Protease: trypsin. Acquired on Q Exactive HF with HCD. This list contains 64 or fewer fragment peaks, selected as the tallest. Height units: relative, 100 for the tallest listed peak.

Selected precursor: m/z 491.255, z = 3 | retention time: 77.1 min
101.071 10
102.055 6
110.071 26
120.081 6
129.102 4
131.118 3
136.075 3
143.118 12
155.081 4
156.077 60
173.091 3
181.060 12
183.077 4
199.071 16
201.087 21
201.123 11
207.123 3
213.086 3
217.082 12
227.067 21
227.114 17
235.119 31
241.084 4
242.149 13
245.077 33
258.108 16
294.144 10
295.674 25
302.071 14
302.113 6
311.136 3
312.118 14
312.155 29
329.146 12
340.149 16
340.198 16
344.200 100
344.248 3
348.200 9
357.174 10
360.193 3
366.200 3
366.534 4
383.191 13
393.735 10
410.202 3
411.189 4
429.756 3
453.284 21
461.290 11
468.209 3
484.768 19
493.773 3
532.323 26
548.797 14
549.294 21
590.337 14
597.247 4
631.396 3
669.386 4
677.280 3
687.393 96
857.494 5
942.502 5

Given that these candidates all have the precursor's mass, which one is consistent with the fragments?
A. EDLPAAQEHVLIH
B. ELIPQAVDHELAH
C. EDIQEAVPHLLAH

C

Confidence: 0.99
Peak annotations: {"imm(Q)": 101.071, "a1": 102.055, "imm(H)": 110.071, "y1": 156.077, "int EA-CO": 173.091, "int EA-H2O": 183.077, "int EA": 201.087, "int PH-CO": 207.123, "a2": 217.082, "b2-H2O": 227.067, "y2": 227.114, "int PH": 235.119, "int IQ": 242.149, "b2": 245.077, "int QE": 258.108, "y5++": 295.674, "int QEA-H2O": 311.136, "int QEA": 329.146, "b3-H2O": 340.149, "y3": 340.198, "y6++": 344.200, "int PHL": 348.200, "int DIQ": 357.174, "y7++": 393.735, "y4": 453.284, "int PHLL": 461.290, "b4-H2O": 468.209, "y9-H2O++": 484.768, "y9++": 493.773, "int PHLLA": 532.323, "y10-H2O++": 548.797, "y10-NH3++": 549.294, "y5": 590.337, "b5-H2O": 597.247, "y6": 687.393, "y8": 857.494}